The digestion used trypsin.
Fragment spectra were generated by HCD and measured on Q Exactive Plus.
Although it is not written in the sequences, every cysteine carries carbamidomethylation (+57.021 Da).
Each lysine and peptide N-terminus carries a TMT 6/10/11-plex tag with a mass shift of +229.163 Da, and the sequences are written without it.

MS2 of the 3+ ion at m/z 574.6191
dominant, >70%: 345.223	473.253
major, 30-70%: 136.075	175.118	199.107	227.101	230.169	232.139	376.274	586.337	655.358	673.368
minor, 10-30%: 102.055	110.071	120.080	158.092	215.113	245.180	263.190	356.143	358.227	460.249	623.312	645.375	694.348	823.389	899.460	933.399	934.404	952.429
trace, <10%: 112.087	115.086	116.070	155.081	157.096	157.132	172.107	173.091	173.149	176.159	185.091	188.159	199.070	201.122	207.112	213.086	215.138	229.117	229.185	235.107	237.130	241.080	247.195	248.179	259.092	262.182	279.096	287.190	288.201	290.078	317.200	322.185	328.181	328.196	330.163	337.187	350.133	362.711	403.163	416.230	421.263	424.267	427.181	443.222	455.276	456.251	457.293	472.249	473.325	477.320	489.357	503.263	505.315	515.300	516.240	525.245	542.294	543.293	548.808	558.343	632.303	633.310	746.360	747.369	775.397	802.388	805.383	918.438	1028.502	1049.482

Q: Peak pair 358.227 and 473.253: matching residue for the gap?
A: A gap of 115.026 fits aspartate (D), residue mass 115.027.

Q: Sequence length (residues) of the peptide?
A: It contains 13 residues.

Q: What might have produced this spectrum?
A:
#1 QDLSPEEAYDLGR: secure

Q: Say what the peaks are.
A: imm E = 102.055, imm R-NH3 = 112.087, imm Y = 136.075, internal SP-CO = 157.096, y1-NH3 = 158.092, y1 = 175.118, internal SP = 185.091, internal PE-CO = 199.107, internal LS = 201.122, internal AY-CO = 207.112, y2-NH3 = 215.113, internal PE = 227.101, internal DL = 229.117, intact tag = 230.169, y2 = 232.139, internal AY = 235.107, internal EE-H2O = 241.080, internal EE = 259.092, internal YD = 279.096, y3-NH3 = 328.196, y3 = 345.223, internal AYD = 350.133, internal PEE = 356.143, b1 = 358.227, internal PEEA = 427.181, y4-NH3 = 443.222, y4 = 460.249, b2 = 473.253, y9-H2O(2+) = 516.240, y9(2+) = 525.245, a3 = 558.343, b3 = 586.337, y5 = 623.312, a4 = 645.375, b4-H2O = 655.358, b4 = 673.368, y6 = 694.348, y7-H2O = 805.383, y7 = 823.389, b6 = 899.460, y8 = 952.429, b7 = 1028.502, y9 = 1049.482